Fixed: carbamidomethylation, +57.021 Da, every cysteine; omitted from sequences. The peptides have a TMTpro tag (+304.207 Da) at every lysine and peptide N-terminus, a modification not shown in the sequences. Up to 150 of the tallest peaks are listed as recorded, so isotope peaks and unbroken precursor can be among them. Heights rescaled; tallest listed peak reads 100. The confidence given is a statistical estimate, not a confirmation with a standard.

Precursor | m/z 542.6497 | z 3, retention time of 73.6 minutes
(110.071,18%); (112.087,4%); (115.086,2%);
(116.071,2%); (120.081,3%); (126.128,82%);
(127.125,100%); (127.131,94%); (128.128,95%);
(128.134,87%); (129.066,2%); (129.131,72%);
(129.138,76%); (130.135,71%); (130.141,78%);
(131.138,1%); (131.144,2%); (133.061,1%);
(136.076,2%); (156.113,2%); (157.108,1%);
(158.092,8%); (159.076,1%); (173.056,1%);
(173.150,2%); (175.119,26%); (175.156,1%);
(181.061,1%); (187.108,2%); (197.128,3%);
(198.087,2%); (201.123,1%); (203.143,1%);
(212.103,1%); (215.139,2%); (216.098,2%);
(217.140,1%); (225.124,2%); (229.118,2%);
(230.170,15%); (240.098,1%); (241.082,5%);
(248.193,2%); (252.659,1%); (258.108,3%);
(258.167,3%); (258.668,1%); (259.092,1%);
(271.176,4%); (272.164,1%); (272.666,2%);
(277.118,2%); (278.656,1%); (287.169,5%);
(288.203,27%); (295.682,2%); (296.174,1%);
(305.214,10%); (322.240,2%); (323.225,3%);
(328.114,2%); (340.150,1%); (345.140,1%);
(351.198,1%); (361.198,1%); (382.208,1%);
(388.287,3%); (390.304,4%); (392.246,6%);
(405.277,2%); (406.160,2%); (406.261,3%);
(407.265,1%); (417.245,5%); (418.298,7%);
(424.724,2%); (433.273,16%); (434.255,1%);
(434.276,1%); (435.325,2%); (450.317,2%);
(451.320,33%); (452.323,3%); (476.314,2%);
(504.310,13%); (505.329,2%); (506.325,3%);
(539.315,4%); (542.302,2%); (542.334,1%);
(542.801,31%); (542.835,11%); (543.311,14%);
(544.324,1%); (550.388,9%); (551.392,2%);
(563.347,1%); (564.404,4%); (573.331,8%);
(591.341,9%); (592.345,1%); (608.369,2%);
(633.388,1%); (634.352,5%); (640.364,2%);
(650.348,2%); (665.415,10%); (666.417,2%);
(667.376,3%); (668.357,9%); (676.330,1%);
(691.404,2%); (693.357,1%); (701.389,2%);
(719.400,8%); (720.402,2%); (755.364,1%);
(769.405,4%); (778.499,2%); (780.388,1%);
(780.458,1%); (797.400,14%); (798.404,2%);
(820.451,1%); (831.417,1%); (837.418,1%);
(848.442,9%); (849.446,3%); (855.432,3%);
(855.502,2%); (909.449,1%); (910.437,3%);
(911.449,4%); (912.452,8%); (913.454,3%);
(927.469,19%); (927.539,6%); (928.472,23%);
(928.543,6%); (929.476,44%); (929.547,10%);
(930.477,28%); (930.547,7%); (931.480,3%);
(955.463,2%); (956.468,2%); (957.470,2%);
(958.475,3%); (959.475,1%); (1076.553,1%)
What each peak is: y1 +K 451.32; y2 +V 550.39; y3 +D 665.42; y4 +L 778.50; b1 +Q 433.27; b2 +A 504.31; b3 +S 591.34; b4 +Q 719.40; b5 +E 848.44; b7 +LD 1076.55; b3-H2O 573.33; b4-H2O 701.39; b5-NH3 831.42; a1 405.28; a2 476.31; a3 563.35; a4 691.40; a5 820.45; internal SQE 345.14; tag ion 305.21; tag reporter 126.13; tag reporter 127.13; tag reporter 127.13; tag reporter 128.13; tag reporter 128.13; tag reporter 129.13; tag reporter 129.14; tag reporter 130.14; tag reporter 130.14; tag reporter 131.14; tag reporter 131.14; b1 M+1 434.28; y1 M+1 452.32; y2 M+1 551.39; b3 M+1 592.35; y3 M+1 666.42; b4 M+1 720.40; b5 M+1 849.45
Peptide call: QASQELDVK (firm, 99%)
Modified residues: only the fixed ones | Formula: C58[13C]14H122N14[15N]4O23 | Theoretical neutral mass: 1624.9281 Da | Matched intensity: 64% | Backbone bonds with an ion: 8 of 8 | Taxon: Homo sapiens

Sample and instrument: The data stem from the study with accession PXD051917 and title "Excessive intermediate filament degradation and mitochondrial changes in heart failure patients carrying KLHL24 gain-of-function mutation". The sample derives from Homo sapiens. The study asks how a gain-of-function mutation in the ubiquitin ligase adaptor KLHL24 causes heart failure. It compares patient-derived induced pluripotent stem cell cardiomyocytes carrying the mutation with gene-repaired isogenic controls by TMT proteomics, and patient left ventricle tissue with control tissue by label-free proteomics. Digested with trypsin. For these measurements the instrument was Orbitrap Exploris 480 and fragmentation was done by HCD.